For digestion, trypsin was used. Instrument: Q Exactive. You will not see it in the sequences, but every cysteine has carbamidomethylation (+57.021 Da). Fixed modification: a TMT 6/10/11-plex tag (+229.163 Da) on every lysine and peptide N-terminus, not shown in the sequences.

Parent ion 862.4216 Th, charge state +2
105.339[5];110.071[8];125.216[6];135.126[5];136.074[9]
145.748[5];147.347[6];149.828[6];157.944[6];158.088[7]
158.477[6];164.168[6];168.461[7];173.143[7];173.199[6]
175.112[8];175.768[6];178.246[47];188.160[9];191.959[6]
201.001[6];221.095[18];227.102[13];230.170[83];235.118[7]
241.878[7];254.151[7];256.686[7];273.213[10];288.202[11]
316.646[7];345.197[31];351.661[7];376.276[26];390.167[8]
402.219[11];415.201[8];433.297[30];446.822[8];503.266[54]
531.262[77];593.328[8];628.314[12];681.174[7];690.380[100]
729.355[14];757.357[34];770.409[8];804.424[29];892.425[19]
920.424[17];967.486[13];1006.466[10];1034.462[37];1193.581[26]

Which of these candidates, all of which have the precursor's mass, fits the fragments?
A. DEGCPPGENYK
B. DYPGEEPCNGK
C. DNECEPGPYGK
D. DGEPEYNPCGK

D
The b and y ion matches total 4 for A, 5 for B, 3 for C and 14 for D.

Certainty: 99%
Peak identities: 376.276 -> y_1+, 433.297 -> y_2+, 593.328 -> y_3+, 690.380 -> y_4+, 804.424 -> y_5+, 967.486 -> y_6+, 1193.581 -> y_8+, 345.197 -> b_1+, 402.219 -> b_2+, 531.262 -> b_3+, 628.314 -> b_4+, 757.357 -> b_5+, 920.424 -> b_6+, 1034.462 -> b_7+, 503.266 -> a_3+, 892.425 -> a_6+, 1006.466 -> a_7+, 227.102 -> EP internal, 390.167 -> PEY internal, 136.074 -> imm Y, 230.170 -> cleaved tag